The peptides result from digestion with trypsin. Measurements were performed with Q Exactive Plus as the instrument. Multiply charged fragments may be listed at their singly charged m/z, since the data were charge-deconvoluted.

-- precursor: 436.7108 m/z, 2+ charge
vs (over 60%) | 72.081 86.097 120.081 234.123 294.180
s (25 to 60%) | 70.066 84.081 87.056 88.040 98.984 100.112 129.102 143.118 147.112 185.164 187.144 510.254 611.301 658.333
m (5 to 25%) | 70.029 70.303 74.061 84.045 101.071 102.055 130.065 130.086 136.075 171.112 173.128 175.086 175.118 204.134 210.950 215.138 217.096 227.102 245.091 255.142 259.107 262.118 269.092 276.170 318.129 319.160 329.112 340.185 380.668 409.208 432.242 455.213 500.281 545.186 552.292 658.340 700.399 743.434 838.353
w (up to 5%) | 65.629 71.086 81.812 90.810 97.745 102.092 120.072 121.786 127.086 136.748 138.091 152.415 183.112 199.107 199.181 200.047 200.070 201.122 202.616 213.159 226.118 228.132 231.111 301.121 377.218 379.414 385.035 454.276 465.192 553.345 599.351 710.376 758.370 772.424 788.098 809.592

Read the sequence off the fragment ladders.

The precursor ion (m/z 436.7108, charge 2+) has a neutral mass of 871.407 Da.

y ladder, read from the C-terminal end, beginning with water plus a proton (19.018):
y1 147.112: +128.094 = K
y2 294.180: +147.068 = F
y3 409.208: +115.028 = D
y4 510.254: +101.046 = T
y5 611.301: +101.047 = T
y6 758.370: +147.069 = F
MH+ - last y ion: 114.04 = N

Matched peptide: NFTTDFK. Calculated mass: 871.408 Da.

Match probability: 0.99
Interpreted peaks: 294.180 is y2 | 120.081 is imm(F) | 234.123 is a2 | 129.102 is y1-H2O | 147.112 is y1 | 611.301 is y5 | 510.254 is y4 | 84.081 is imm(K-NH3) | 88.040 is imm(D) | 87.056 is a1 | 74.061 is imm(T) | 130.086 is y1-NH3 | 409.208 is y3 | 262.118 is b2 | 318.129 is internal TTD | 245.091 is b2-NH3 | 276.170 is y2-H2O | 758.370 is y6